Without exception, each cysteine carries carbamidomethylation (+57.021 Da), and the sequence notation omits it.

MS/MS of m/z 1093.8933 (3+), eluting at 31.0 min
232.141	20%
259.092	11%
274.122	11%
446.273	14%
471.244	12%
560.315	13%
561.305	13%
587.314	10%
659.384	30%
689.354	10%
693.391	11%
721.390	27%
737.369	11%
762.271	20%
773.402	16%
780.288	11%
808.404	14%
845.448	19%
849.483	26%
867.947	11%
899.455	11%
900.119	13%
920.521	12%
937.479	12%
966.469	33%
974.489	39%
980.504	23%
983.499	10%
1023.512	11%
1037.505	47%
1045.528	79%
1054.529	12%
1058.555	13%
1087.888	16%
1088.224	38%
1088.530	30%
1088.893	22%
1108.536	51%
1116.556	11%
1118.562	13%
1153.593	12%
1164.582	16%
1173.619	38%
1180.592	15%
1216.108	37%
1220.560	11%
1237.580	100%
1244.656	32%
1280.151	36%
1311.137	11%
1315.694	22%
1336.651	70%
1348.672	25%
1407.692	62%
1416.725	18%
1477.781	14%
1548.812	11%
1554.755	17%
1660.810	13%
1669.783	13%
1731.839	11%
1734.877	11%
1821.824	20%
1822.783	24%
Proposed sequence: no reliable match

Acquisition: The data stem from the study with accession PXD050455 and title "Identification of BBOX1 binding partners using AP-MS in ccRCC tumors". Organism(s): Homo sapiens. Experimental condition: material: cell-derived xenograft tumor; extract: HA-agarose immunoprecipitate, tryptic digest. Proteins were proteolysed with trypsin. Mass spectrometer: Q Exactive HF. Fragmentation method: HCD.